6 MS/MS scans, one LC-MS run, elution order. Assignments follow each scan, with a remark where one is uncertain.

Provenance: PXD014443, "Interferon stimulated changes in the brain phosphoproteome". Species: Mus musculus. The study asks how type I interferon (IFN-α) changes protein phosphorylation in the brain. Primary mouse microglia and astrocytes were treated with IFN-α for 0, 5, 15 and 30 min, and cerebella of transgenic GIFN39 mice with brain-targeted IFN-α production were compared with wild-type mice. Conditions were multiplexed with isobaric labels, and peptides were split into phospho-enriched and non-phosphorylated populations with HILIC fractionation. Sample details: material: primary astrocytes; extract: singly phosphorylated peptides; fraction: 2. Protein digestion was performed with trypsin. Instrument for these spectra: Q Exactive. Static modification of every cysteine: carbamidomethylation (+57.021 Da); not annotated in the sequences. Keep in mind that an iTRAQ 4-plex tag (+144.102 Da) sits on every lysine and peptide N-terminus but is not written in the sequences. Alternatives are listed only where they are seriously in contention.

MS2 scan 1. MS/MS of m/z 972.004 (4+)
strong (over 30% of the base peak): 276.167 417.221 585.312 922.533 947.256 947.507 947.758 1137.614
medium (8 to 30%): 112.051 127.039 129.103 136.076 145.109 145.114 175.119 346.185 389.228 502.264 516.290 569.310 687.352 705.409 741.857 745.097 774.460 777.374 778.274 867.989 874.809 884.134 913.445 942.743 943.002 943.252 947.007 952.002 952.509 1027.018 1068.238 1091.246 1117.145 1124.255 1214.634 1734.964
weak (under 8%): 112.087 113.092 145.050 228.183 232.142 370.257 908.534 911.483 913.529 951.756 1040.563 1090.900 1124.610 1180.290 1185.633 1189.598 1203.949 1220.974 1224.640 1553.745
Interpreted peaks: 175.119 -> y1+ +R, 276.167 -> y2+ +T, 502.264 -> y4+ +PE, 774.460 -> y5+ +K, 1040.563 -> y7+ +HE, 1137.614 -> y8+ +P, 569.310 -> y8++, 705.409 -> y9++ +K, 1734.964 -> y12+ +PVE, 867.989 -> y12++, 1117.145 -> y15++ +PEK, 745.097 -> y15+++, 232.142 -> b1+ +S, 346.185 -> b2+ +N, 417.221 -> b3+ +A, 516.290 -> b4+ +V, 585.312 -> b5-H3PO4+, 741.857 -> b13-H3PO4++, 1553.745 -> b14-H3PO4+, 777.374 -> b14-H3PO4++, 389.228 -> a3+, 947.256 -> parent-H3PO4++++, 370.257 -> int KP, 112.087 -> imm. R-NH3, 145.109 -> intact tag, 947.507 -> parent-H3PO4++++ M+1, 947.758 -> parent-H3PO4++++ M+2
Best match: SNAVS(+79.97)PTRNEENGAPEKPVEKPHEKPETR selected as M+1
Estimated probability: 98%
Chemical formula: C151[13C]12H268N47[15N]4O56P | Monoisotopic mass: 3882.9713 Da | Matched intensity: 61%

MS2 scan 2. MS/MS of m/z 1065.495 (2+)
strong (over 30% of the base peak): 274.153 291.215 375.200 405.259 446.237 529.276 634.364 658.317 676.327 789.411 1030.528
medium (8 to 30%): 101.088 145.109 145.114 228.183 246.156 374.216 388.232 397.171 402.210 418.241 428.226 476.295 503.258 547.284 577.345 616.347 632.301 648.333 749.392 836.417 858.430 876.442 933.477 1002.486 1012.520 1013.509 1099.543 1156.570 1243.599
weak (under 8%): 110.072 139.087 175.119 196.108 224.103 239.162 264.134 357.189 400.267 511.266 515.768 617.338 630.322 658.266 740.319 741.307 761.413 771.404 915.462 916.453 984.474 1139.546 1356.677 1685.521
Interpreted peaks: 291.215 -> y1+ +K, 405.259 -> y2+ +N, 476.295 -> y3+ +A, 577.345 -> y4+ +T, 634.364 -> y5+ +G, 749.392 -> y6+ +N(+0.98), 836.417 -> y7+ +S, 1030.528 -> y9+ +PP, 515.768 -> y9++, 274.153 -> b1+ +E, 375.200 -> b2+ +T, 446.237 -> b3+ +A, 547.284 -> b4+ +T, 676.327 -> b5+ +E, 789.411 -> b6+ +L, 876.442 -> b7+ +S, 388.232 -> y2-NH3+, 617.338 -> y5-NH3+, 916.453 -> y8-NH3+, 1012.520 -> y9-H2O+, 1013.509 -> y9-NH3+, 1156.570 -> y11-H3PO4+, 1243.599 -> y12-H3PO4+, 1356.677 -> y13-H3PO4+, 357.189 -> b2-H2O+, 428.226 -> b3-H2O+, 529.276 -> b4-H2O+, 658.317 -> b5-H2O+, 771.404 -> b6-H2O+, 858.430 -> b7-H2O+, 915.462 -> b8-H2O+, 1002.486 -> b9-H3PO4+, 1099.543 -> b10-H3PO4+, 246.156 -> a1+, 418.241 -> a3+, 648.333 -> a5+, 761.413 -> a6+, 397.171 -> int PPSN(+0.98), 145.109 -> intact tag
Best match: ETATELSGS(+79.97)PPSN(+0.98)GTANK
Estimated probability: 90%
Chemical formula: C79[13C]6H141N22[15N]2O37P | Monoisotopic mass: 2128.9769 Da | Matched intensity: 84%

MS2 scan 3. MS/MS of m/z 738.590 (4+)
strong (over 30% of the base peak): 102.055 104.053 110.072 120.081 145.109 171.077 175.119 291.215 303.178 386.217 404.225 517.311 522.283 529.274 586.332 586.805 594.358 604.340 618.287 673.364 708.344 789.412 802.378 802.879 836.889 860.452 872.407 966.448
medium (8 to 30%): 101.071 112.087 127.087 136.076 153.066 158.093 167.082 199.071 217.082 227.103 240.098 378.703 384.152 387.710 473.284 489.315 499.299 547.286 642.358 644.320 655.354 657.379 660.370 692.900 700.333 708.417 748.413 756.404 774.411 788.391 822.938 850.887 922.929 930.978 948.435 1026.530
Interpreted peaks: 175.119 -> y1+ +R, 618.287 -> y5+, 788.391 -> y7+ +AV, 522.283 -> y9++ +VR, 586.805 -> y10++ +E, 644.320 -> y11++ +D, 708.344 -> y12++ +Q, 802.378 -> y14++ +GM, 303.178 -> b2+ +SA, 404.225 -> b3+ +T, 517.311 -> b4+ +L, 604.340 -> b5+ +S, 158.093 -> y1-NH3+, 700.333 -> y6-NH3+, 1026.530 -> y9-NH3+, 836.889 -> y15-H3PO4++, 872.407 -> y16-H3PO4++, 922.929 -> y17-H3PO4++, 966.448 -> y18-H3PO4++, 386.217 -> b3-H2O+, 499.299 -> b4-H2O+, 586.332 -> b5-H2O+, 673.364 -> b6-H2O+, 774.411 -> b7-H2O+, 489.315 -> a4+, 199.071 -> int ES-H2O, 217.082 -> int ES, 101.071 -> imm. Q, 102.055 -> imm. E, 104.053 -> imm. M, 112.087 -> imm. R-NH3, 145.109 -> intact tag, 802.879 -> y14++ M+1
Best match: SATLSSTESTAS(+79.97)GMQDEVRAVGEEQR selected as M+1
Estimated probability: 95%
Chemical formula: C111[13C]3H193N35[15N]O51PS | Monoisotopic mass: 2949.3145 Da | Matched intensity: 63%

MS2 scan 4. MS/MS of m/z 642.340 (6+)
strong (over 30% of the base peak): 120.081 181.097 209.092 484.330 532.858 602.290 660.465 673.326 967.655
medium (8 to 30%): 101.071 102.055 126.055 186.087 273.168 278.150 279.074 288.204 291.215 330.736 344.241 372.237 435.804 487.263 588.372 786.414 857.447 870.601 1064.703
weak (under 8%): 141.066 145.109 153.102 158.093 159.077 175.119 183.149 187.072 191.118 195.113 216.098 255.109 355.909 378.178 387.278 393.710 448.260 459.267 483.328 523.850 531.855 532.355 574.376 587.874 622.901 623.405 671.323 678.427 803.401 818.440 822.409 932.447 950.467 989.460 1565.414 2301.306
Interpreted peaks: 291.215 -> y1+ +K, 660.465 -> y3+ +PK, 330.736 -> y3++, 387.278 -> y4++ +L, 870.601 -> y5+ +P, 435.804 -> y5++, 967.655 -> y6+ +P, 484.330 -> y6++, 1064.703 -> y7+ +P, 532.858 -> y7++, 448.260 -> y9+++ +PT(+79.97), 273.168 -> b2+ +GA, 372.237 -> b3+ +V, 487.263 -> b4+ +D, 602.290 -> b5+ +D, 673.326 -> b6+ +A, 786.414 -> b7+ +I, 857.447 -> b8+ +A, 574.376 -> y8-H3PO4++, 622.901 -> y9-H3PO4++, 344.241 -> a3+, 459.267 -> a4+, 141.066 -> int AS-H2O, 158.093 -> int NA-CO, 159.077 -> int AS, 186.087 -> int NA, 187.072 -> int DA, 195.113 -> int PP, 216.098 -> int SQ, 279.074 -> int PT(+79.97), 101.071 -> imm. Q, 102.055 -> imm. E, 120.081 -> imm. F, 145.109 -> intact tag, 623.405 -> y9-H3PO4++ M+1
Best match: GAVDDAIAFGEKTDQEGLNASQPT(+79.97)PPPLPKK selected as M+1
Estimated probability: 98%
Chemical formula: C156[13C]12H272N41[15N]4O55P | Monoisotopic mass: 3846.9892 Da | Matched intensity: 73%

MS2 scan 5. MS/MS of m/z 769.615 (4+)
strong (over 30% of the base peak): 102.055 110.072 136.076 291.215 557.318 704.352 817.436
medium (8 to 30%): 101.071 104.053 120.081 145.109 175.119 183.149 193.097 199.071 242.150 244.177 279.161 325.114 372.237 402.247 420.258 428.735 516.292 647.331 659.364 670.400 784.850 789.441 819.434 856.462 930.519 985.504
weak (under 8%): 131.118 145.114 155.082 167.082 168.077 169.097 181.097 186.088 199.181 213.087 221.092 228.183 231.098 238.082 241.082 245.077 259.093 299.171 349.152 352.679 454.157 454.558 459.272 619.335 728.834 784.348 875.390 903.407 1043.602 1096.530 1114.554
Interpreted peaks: 291.215 -> y1+ +K, 420.258 -> y2+ +E, 557.318 -> y3+ +H, 279.161 -> y3++, 670.400 -> y4+ +I, 856.462 -> y6+ +GE, 428.735 -> y6++, 985.504 -> y7+ +E, 1114.554 -> y8+ +E, 244.177 -> b1+ +V, 372.237 -> b2+ +Q, 459.272 -> b3+ +S, 516.292 -> b4+ +G, 647.331 -> b5+ +M, 704.352 -> b6+ +G, 817.436 -> b7+ +L, 930.519 -> b8+ +I, 1043.602 -> b9+ +L, 402.247 -> y2-H2O+, 1096.530 -> y8-H2O+, 728.834 -> y12-H3PO4++, 903.407 -> y15-H3PO4++, 619.335 -> a5+, 789.441 -> a7+, 186.088 -> int QG, 193.097 -> int GY-CO, 221.092 -> int GY, 231.098 -> int EE-CO, 241.082 -> int EE-H2O, 242.150 -> int LQ, 259.093 -> int EE, 299.171 -> int LQG, 349.152 -> int QGY, 101.071 -> imm. Q, 102.055 -> imm. E, 104.053 -> imm. M, 110.072 -> imm. H, 136.076 -> imm. Y, 145.109 -> intact tag
Best match: VQSGMGLILQGYES(+79.97)GSEEEGEIHEK selected as M+1
Estimated probability: 60%
Lower-ranked matches: VQSGMGLILQGYESGS(+79.97)EEEGEIHEK selected as M+1 40%
These differ only in where the modification sits.

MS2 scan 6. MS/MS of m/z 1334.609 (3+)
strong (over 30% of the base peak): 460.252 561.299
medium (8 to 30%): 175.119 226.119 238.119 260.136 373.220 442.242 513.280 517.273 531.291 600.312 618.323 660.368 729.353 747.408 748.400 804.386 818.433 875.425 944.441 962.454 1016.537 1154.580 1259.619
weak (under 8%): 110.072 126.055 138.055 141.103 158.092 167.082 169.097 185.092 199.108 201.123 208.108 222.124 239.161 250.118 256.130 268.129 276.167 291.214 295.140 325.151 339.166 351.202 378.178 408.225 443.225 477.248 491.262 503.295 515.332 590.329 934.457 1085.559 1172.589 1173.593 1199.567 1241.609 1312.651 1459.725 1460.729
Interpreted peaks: 175.119 -> y1+ +R, 276.167 -> y2+ +T, 561.299 -> y5+ +TPS, 660.368 -> y6+ +V, 818.433 -> y8+ +AS, 1016.537 -> y10+ +PT, 260.136 -> b1+ +D, 373.220 -> b2+ +I, 460.252 -> b3+ +S, 531.291 -> b4+ +A, 618.323 -> b5+ +S, 804.386 -> b7+ +EG, 875.425 -> b8+ +A, 962.454 -> b9+ +S, 158.092 -> y1-NH3+, 443.225 -> y4-NH3+, 1085.559 -> y11-H3PO4+, 1172.589 -> y12-H3PO4+, 1259.619 -> y13-H3PO4+, 1173.593 -> y24-H3PO4++, 442.242 -> b3-H2O+, 513.280 -> b4-H2O+, 600.312 -> b5-H2O+, 729.353 -> b6-H2O+, 944.441 -> b9-H2O+, 1199.567 -> b12-H3PO4+, 1312.651 -> b13-H3PO4+, 503.295 -> a4+, 590.329 -> a5+, 934.457 -> a9+, 141.103 -> int PA-CO, 167.082 -> int SP-H2O, 169.097 -> int PA, 185.092 -> int SP, 199.108 -> int PT, 201.123 -> int IS, 226.119 -> int PQ, 238.119 -> int ASP-H2O, 256.130 -> int ASP
Best match: DISASEGASPAS(+79.97)LM(+15.99)AMGTTSPQLSLSSS(+79.97)PTASVTPSTR selected as M+1
Estimated probability: 40%
Lower-ranked matches: DISASEGASPASLM(+15.99)AMGTTS(+79.97)PQLSLSSS(+79.97)PTASVTPSTR selected as M+1 30%; DISASEGAS(+79.97)PASLM(+15.99)AMGTTSPQLSLSSS(+79.97)PTASVTPSTR selected as M+1 5%; DISASEGASPASLM(+15.99)AMGTT(+79.97)SPQLSLSSS(+79.97)PTASVTPSTR selected as M+1 5%
These differ only in where the modification sits.